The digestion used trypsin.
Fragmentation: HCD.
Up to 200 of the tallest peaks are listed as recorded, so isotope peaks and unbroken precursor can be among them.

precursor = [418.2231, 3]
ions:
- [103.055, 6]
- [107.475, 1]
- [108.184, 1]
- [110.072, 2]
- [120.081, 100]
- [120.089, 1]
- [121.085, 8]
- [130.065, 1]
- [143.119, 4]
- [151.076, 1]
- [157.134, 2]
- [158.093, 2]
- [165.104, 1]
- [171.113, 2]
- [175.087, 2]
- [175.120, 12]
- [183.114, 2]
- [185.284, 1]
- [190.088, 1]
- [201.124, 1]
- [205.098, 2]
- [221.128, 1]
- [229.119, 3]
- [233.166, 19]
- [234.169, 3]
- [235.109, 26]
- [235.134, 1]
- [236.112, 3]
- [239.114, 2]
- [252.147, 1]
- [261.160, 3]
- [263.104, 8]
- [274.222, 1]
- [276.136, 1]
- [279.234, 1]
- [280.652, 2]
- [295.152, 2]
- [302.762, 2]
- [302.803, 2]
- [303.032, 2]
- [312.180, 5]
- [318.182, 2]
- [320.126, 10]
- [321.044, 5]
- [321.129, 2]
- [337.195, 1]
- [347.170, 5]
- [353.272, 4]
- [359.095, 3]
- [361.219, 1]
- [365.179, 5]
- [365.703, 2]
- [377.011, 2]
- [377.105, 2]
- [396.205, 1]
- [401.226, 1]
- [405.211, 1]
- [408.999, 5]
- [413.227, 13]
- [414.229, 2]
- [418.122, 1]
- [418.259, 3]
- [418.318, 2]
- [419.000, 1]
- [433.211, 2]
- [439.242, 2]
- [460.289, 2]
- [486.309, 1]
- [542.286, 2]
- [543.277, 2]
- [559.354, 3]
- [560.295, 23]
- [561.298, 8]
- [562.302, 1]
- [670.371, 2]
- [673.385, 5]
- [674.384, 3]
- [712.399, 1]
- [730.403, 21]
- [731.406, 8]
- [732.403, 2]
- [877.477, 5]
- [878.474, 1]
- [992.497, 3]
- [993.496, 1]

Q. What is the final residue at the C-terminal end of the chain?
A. R (arginine).

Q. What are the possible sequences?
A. {"FLDFGLFTHR": "high, 99%"}

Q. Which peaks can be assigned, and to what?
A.
- imm. H, 110.07
- imm. F, 120.08
- imm. F M+1, 121.09
- internal-GL-CO, 143.12
- y1-NH3, 158.09
- internal-GL, 171.11
- y1, 175.12
- internal-LD-CO, 201.12
- internal-FG, 205.10
- internal-LD, 229.12
- a2, 233.17
- a2 M+1, 234.17
- internal-DF-CO, 235.11
- internal-DF-CO M+1, 236.11
- internal-TH, 239.11
- b2, 261.16
- internal-DF, 263.10
- y4(2+), 280.65
- y2-NH3, 295.15
- y2, 312.18
- internal-FGL, 318.18
- internal-DFG, 320.13
- internal-DFG M+1, 321.13
- y5(2+), 337.20
- y6(2+), 365.70
- y3-NH3, 396.21
- y3, 413.23
- y3 M+1, 414.23
- internal-LDFG, 433.21
- y7(2+), 439.24
- y4-H2O, 542.29
- y4-NH3, 543.28
- y4, 560.30
- y4 M+1, 561.30
- y4 M+2, 562.30
- y5, 673.39
- y5 M+1, 674.38
- y6-H2O, 712.40
- y6, 730.40
- y6 M+1, 731.41
- y6 M+2, 732.40
- y7, 877.48
- y7 M+1, 878.47
- y8, 992.50
- y8 M+1, 993.50

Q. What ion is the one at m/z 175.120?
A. m/z 175.120: y1, the last residue (R), charge 1+.

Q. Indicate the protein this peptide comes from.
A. Monocarboxylate transporter 2 (Slc16a7, Q63344, Rattus norvegicus), residues 240 to 249.

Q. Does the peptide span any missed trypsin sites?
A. It has none.